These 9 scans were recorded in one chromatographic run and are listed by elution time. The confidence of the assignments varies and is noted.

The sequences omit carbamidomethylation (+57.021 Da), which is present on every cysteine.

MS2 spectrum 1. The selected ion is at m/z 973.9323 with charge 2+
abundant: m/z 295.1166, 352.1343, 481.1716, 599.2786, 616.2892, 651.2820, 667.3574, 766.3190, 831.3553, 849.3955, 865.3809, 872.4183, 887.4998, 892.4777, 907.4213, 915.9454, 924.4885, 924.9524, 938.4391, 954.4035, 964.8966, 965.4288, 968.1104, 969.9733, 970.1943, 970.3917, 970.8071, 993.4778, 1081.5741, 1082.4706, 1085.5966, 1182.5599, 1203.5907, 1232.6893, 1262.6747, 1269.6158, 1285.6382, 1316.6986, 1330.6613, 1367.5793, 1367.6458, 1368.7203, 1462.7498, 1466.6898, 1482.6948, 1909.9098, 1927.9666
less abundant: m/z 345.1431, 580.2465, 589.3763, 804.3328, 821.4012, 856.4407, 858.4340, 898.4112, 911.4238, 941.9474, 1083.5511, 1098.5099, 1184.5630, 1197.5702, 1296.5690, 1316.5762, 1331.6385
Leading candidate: M[+15.9949]FGEVADVKPLLS[+79.9663]GSWD (confidence 0.60); M[+15.9949]FGEVADVKPLLSGS[+79.9663]WD (confidence 0.40)
Observed mass: 1945.850 Da
Assignments (top candidate): [(295.1166, "b2"), (352.1343, "b3"), (481.1716, "b4"), (580.2465, "b5"), (651.2820, "b6"), (766.3190, "b7"), (856.4407, "y8-98"), (858.4340, "b16-98^2+"), (865.3809, "b8"), (898.4112, "b16-18^2+"), (907.4213, "b16^2+"), (924.9524, "p-98^2+"), (954.4035, "y8"), (965.4288, "p-17^2+"), (993.4778, "b9"), (1082.4706, "y9"), (1203.5907, "b11"), (1296.5690, "y11"), (1316.6986, "b12"), (1367.6458, "y12"), (1368.7203, "y13-98"), (1466.6898, "y13")]

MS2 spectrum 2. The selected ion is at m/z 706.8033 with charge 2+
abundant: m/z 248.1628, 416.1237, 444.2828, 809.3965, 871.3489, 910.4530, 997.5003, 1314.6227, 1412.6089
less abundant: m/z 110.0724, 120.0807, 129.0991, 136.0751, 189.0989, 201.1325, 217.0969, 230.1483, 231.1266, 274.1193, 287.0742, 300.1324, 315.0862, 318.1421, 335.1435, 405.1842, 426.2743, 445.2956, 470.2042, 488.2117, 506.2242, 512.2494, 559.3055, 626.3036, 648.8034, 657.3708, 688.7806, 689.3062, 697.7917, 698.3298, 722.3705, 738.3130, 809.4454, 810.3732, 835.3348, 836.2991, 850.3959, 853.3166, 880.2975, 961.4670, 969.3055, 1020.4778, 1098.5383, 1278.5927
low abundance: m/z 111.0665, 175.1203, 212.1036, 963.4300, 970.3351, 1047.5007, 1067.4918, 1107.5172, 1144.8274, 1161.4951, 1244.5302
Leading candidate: S[+79.9663]FTSTSYDPVTK (confidence 0.99)
Elemental formula: C59H90N13O25P; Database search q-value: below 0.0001; Observed mass: 1411.592 Da
Assignments: [(120.0807, "imm(F)"), (136.0751, "imm(Y)"), (217.0969, "b2-98"), (230.1483, "y2-18"), (248.1628, "y2"), (287.0742, "a2"), (318.1421, "b3-98"), (405.1842, "b4-98"), (416.1237, "b3"), (426.2743, "y4-18"), (444.2828, "y4"), (506.2242, "b5-98"), (559.3055, "y5"), (697.7917, "p-18^2+"), (722.3705, "y6"), (809.3965, "y7"), (836.2991, "b7-18"), (871.3489, "b8-98"), (910.4530, "y8"), (969.3055, "b8"), (997.5003, "y9"), (1098.5383, "y10"), (1412.6089, "p")]

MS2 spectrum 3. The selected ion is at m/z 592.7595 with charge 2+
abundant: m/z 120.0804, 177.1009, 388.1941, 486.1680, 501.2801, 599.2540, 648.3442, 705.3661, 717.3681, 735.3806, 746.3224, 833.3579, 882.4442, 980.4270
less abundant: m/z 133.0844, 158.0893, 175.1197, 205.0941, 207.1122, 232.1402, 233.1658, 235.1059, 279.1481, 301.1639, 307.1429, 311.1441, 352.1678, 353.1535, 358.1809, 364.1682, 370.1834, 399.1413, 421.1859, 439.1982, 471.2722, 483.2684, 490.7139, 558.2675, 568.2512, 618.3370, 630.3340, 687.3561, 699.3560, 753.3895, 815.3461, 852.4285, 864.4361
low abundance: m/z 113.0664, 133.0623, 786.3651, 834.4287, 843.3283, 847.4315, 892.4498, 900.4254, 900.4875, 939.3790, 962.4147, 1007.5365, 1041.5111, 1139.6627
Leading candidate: GFFSFLSS[+79.9663]GR (confidence 0.99)
Elemental formula: C52H74N13O17P; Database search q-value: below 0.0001; Observed mass: 1183.504 Da
Assignments: [(120.0804, "imm(F)"), (158.0893, "y1-17"), (175.1197, "y1"), (177.1009, "a2"), (205.0941, "b2"), (207.1122, "internal FS-28"), (232.1402, "y2"), (235.1059, "internal FS"), (301.1639, "y3-98"), (352.1678, "b3"), (388.1941, "y4-98"), (399.1413, "y3"), (421.1859, "b4-18"), (439.1982, "b4"), (486.1680, "y4"), (490.7139, "y8^2+"), (501.2801, "y5-98"), (568.2512, "b5-18"), (599.2540, "y5"), (648.3442, "y6-98"), (699.3560, "b6"), (735.3806, "y7-98"), (746.3224, "y6"), (815.3461, "y7-18"), (833.3579, "y7"), (882.4442, "y8-98"), (962.4147, "y8-18"), (980.4270, "y8")]

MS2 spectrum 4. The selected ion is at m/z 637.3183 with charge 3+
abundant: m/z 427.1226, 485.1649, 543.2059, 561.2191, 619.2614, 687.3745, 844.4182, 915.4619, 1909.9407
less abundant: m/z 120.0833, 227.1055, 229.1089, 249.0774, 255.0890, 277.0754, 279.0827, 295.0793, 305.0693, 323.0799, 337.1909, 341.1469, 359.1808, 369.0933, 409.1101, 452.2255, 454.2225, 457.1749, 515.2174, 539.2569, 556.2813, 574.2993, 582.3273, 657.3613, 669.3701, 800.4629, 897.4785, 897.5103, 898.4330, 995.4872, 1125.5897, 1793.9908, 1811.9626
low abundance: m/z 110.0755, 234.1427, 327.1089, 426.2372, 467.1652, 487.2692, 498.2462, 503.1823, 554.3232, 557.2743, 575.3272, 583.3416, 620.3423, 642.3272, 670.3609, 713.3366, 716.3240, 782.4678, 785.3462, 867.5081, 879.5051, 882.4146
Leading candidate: KPENIFDAPLLSS[+79.9663]RDK (confidence 0.85); KPENIFDAPLLS[+79.9663]SRDK (confidence 0.15)
Elemental formula: C81H133N22O29P; Observed mass: 1908.933 Da
Assignments (top candidate): [(120.0833, "imm(F)"), (337.1909, "b3-18"), (487.2692, "y4-98"), (498.2462, "y8^2+"), (554.3232, "a5"), (574.2993, "y5-98"), (582.3273, "b5"), (687.3745, "y6-98"), (716.3240, "internal PENIFD"), (785.3462, "y6"), (800.4629, "y7-98"), (844.4182, "b7"), (882.4146, "b15^2+"), (897.5103, "y8-98"), (898.4330, "y7"), (915.4619, "b8"), (995.4872, "y8"), (1125.5897, "b10"), (1909.9407, "p")]

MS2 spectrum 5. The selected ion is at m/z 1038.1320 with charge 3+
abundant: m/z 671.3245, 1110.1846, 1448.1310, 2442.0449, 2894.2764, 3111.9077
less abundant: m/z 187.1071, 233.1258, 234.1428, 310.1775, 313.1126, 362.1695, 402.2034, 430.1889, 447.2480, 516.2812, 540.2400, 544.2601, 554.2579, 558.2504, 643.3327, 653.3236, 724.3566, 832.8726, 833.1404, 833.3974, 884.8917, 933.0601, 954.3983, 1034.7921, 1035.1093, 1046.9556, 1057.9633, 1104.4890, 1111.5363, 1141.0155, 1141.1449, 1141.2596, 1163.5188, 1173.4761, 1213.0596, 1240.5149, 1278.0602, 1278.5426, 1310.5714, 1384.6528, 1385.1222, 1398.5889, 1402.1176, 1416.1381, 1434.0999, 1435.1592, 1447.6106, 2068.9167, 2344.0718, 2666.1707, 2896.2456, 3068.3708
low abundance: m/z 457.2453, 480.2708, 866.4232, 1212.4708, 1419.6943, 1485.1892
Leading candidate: AGDSVQLPTETSPYVQY[+79.9663]NKDDGLEDYK (confidence 0.60); AGDSVQLPTETSPY[+79.9663]VQYNKDDGLEDYK (confidence 0.20); AGDSVQLPTETS[+79.9663]PYVQYNKDDGLEDYK (confidence 0.10)
Observed mass: 3111.374 Da
Assignments (top candidate): [(310.1775, "y2"), (313.1126, "b4-18"), (430.1889, "b5"), (540.2400, "b6-18"), (558.2504, "b6"), (653.3236, "b7-18"), (671.3245, "b7"), (724.3566, "y6"), (954.3983, "y8"), (1057.9633, "y17^2+"), (1278.0602, "y21^2+"), (1402.1176, "b25^2+"), (1435.1592, "y24^2+"), (2442.0449, "y20"), (2666.1707, "y22-17")]

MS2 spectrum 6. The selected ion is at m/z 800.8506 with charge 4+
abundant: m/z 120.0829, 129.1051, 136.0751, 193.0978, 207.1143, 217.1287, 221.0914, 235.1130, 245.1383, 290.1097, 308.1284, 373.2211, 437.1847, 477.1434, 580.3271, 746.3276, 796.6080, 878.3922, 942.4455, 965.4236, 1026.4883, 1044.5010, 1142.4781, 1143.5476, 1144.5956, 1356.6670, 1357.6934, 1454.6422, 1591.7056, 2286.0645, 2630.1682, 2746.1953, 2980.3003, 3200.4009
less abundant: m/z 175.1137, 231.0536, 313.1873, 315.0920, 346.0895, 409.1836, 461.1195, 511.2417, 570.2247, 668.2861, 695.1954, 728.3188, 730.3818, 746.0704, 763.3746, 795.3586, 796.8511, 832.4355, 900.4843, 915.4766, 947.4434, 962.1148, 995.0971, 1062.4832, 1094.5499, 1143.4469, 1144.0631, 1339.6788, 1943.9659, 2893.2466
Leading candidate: GYSFDDDDPFGTGPFKPSKPSTETSS[+79.9663]PTR (confidence 0.30); GYSFDDDDPFGTGPFKPSKPS[+79.9663]TETSSPTR (confidence 0.20); GYSFDDDDPFGTGPFKPSKPSTET[+79.9663]SSPTR (confidence 0.15); GYSFDDDDPFGTGPFKPSKPSTETS[+79.9663]SPTR (confidence 0.15); anything else (confidence 0.20)
Observed mass: 3199.373 Da
Assignments (top candidate): [(120.0829, "imm(F)"), (136.0751, "imm(Y)"), (193.0978, "a2"), (221.0914, "b2"), (290.1097, "b3-18"), (308.1284, "b3"), (313.1873, "internal KPS"), (346.0895, "internal DDD"), (373.2211, "y3"), (437.1847, "b4-18"), (461.1195, "internal DDDD"), (570.2247, "b5"), (796.6080, "p-17^4+"), (942.4455, "y17^2+"), (947.4434, "y9-98"), (1044.5010, "y10-98"), (1094.5499, "y21-98^2+"), (1142.4781, "y10"), (1143.5476, "y21^2+"), (1356.6670, "y13-98"), (1454.6422, "y13"), (1943.9659, "y19-98"), (2286.0645, "y21"), (2746.1953, "y25"), (2893.2466, "y26"), (2980.3003, "y27"), (3200.4009, "p")]

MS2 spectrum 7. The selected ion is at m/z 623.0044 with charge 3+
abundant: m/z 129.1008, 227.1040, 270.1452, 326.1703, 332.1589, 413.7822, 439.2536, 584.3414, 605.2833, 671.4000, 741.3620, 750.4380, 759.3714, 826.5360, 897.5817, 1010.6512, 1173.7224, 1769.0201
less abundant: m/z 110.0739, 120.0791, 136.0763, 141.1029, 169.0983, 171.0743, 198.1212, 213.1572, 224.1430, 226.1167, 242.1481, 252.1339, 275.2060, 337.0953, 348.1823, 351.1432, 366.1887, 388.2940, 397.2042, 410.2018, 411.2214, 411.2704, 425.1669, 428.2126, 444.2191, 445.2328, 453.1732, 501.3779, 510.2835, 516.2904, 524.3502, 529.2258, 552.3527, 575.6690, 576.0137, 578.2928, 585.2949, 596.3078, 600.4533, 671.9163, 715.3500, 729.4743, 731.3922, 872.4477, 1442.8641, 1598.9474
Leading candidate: S[+79.9663]TVGTPAYIAPEVLLKK (confidence 0.65); S[+79.9663]TVGTPAYIAPEVLIKK (confidence 0.20); ST[+79.9663]VGTPAYIAPEVLLKK (confidence 0.15)
Observed mass: 1865.991 Da
Assignments (top candidate): [(129.1008, "y1-18"), (136.0763, "imm(Y)"), (141.1029, "internal PA-28"), (169.0983, "internal PA"), (171.0743, "b2-98"), (213.1572, "internal VL"), (227.1040, "internal PE"), (270.1452, "b3-98"), (275.2060, "y2"), (326.1703, "internal PEV"), (332.1589, "internal PAY"), (388.2940, "y3"), (397.2042, "internal APEV"), (411.2214, "internal IAPE"), (428.2126, "b5-98"), (439.2536, "internal PEVL"), (501.3779, "y4"), (596.3078, "b7-98"), (600.4533, "y5"), (671.4000, "y12^2+"), (729.4743, "y6"), (750.4380, "y14^2+"), (759.3714, "b8-98"), (826.5360, "y7"), (872.4477, "b9-98"), (897.5817, "y8"), (1010.6512, "y9"), (1173.7224, "y10"), (1442.8641, "y13"), (1598.9474, "y15")]

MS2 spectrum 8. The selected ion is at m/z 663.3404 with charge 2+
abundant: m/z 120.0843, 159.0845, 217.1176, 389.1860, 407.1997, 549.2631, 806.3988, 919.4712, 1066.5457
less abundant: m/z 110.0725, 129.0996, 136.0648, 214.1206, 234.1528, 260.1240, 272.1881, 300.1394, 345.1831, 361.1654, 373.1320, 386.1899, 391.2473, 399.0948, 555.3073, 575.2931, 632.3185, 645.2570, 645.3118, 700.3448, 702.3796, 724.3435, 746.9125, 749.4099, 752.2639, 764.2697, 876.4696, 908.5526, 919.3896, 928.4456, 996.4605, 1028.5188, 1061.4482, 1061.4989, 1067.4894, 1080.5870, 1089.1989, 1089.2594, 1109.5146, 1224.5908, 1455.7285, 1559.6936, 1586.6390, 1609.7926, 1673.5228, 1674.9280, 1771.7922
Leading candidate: TGTFIGSLWESK (confidence 0.75); TGTFLGSLWESK (confidence 0.15)
Observed mass: 1324.666 Da
Assignments (top candidate): [(217.1176, "y2-17"), (260.1240, "b3"), (345.1831, "y3-18"), (389.1860, "b4-18"), (407.1997, "b4"), (549.2631, "y4"), (575.2931, "y10-18^2+"), (645.3118, "y5-17"), (806.3988, "y7"), (919.4712, "y8"), (1066.5457, "y9")]

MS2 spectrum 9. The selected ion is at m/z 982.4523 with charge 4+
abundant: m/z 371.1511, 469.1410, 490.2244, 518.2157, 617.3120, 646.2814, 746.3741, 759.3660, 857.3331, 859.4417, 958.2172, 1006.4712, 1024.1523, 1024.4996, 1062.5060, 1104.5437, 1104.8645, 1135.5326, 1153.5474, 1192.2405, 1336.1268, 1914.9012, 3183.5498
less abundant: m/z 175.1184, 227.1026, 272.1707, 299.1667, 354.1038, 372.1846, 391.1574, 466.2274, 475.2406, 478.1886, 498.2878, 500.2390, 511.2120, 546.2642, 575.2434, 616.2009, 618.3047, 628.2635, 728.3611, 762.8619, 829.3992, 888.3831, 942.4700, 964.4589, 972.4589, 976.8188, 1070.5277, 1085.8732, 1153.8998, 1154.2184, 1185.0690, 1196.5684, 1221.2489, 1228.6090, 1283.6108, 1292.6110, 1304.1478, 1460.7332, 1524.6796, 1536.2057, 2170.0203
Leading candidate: S[+79.9663]VSDFGAIGDNLSGASVVSGHDHLYNLQM[+15.9949]LEAAYHR (confidence 0.60); SVS[+79.9663]DFGAIGDNLSGASVVSGHDHLYNLQM[+15.9949]LEAAYHR (confidence 0.25)
Observed mass: 3925.780 Da
Assignments (top candidate): [(175.1184, "y1"), (354.1038, "b3"), (371.1511, "b4-98"), (372.1846, "internal NLSG"), (391.1574, "internal DFGA"), (475.2406, "y3"), (518.2157, "b5-98"), (575.2434, "b6-98"), (616.2009, "b5"), (617.3120, "y5"), (646.2814, "b7-98"), (759.3660, "b8-98"), (762.8619, "y12^2+"), (857.3331, "b8"), (859.4417, "y7"), (942.4700, "y8-64"), (1006.4712, "y8"), (1024.1523, "y28^3+"), (1070.5277, "y9-64"), (1104.5437, "y31^3+"), (1135.5326, "y19^2+"), (1153.5474, "y32^3+"), (1185.0690, "y20^2+"), (1283.6108, "y23-18^2+"), (1292.6110, "y23^2+"), (1336.1268, "y24^2+"), (3183.5498, "y29")]

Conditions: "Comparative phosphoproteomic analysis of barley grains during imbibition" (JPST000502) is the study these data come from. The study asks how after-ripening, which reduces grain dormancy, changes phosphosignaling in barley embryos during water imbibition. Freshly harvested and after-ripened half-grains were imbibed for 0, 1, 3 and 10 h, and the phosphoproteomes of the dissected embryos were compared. Sample details: organism: Hordeum vulgare; strain: Golden Promise; material: embryo; extract: phosphopeptide enrichment (HAMMOC, titania). Proteolysis: trypsin. Mass spectrometer: TripleTOF 5600.